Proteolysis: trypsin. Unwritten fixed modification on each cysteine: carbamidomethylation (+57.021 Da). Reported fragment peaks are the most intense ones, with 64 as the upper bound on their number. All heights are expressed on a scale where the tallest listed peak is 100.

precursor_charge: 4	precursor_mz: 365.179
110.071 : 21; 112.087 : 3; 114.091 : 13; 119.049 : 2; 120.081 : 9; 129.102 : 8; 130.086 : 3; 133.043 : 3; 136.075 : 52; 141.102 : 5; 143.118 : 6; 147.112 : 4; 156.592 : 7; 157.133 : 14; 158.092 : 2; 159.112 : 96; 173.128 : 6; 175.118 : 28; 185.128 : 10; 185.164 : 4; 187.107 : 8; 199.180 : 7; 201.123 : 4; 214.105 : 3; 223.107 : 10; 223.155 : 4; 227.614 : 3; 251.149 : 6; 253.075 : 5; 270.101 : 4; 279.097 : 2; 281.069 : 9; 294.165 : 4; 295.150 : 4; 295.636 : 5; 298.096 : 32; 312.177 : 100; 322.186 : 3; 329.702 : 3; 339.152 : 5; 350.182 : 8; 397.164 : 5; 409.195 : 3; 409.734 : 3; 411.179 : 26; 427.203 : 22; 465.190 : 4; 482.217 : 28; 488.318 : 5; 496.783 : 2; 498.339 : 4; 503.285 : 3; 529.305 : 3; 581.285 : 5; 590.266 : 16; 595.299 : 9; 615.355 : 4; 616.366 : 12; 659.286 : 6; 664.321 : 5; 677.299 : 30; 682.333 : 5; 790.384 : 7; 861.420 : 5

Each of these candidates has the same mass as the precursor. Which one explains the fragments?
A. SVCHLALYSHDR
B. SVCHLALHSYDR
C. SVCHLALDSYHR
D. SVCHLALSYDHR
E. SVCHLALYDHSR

Selected: D, SVCHLALSYDHR. Matched b and y ions: 8 for A, 6 for B, 8 for C, 12 for D and 6 for E.

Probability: 0.99
Peak annotations:
110.071 → immonium H
112.087 → immonium R-NH3
133.043 → immonium C(cam)
136.075 → immonium Y
156.592 → y(2)++
157.133 → int(LA-CO)
158.092 → y(1)-NH3+
159.112 → a(2)+
173.128 → int(LS-CO)
175.118 → y(1)+
185.128 → int(LA)
187.107 → b(2)+
201.123 → int(LS)
214.105 → y(3)++
223.155 → int(HL-CO)
251.149 → int(HL)
270.101 → int(CH-CO)
279.097 → int(YD)
294.165 → y(2)-H2O+
295.150 → y(2)-NH3+
295.636 → y(4)++
298.096 → int(CH)
312.177 → y(2)+
322.186 → int(HLA)
339.152 → y(5)++
397.164 → int(VCH)
409.195 → y(3)-H2O+
411.179 → int(CHL)
427.203 → y(3)+
482.217 → int(CHLA)
590.266 → y(4)+
659.286 → y(5)-H2O+
677.299 → y(5)+
790.384 → y(6)+
861.420 → y(7)+